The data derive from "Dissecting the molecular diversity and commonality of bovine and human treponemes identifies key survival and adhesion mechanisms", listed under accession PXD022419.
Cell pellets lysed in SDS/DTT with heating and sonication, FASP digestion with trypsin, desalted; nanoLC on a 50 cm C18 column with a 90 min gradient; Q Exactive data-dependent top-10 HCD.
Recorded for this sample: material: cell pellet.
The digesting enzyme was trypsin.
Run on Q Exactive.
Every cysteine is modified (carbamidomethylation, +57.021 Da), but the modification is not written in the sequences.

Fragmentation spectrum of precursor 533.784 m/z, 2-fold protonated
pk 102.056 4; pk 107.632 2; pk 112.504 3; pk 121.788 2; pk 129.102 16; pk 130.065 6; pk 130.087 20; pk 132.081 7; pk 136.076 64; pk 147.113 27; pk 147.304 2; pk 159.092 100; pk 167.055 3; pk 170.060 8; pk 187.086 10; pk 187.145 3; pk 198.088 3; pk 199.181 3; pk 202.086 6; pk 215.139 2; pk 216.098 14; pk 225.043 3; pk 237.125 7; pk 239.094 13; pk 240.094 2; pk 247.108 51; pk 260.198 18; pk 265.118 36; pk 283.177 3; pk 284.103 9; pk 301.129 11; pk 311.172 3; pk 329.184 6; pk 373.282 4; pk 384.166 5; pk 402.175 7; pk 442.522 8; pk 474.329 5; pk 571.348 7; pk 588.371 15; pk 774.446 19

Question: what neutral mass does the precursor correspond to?
Neutral mass = 2 × (m/z − 1.00728) = 1065.553 Da.

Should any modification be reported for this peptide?
No.

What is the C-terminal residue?
K, lysine.

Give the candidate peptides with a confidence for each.
EYWNTLLK (very high)

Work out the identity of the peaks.
immonium W 159.092; immonium Y 136.076; a2 265.118; y1 147.113; y1-NH3 130.087; y6 774.446; y2 260.198; y1-H2O 129.102; y5 588.371; int. NT 216.098; int. WN 301.129; int. WNT 402.175; y5-NH3 571.348; int. NTL 329.184; y4 474.329; int. WNT-H2O 384.166; a1 102.056; y3 373.282; int. NTL-H2O 311.172; int. NT-H2O 198.088; int. TL-CO 187.145; int. TL 215.139

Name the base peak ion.
m/z 159.092 is labelled immonium W, which refers to the immonium ion of tryptophan.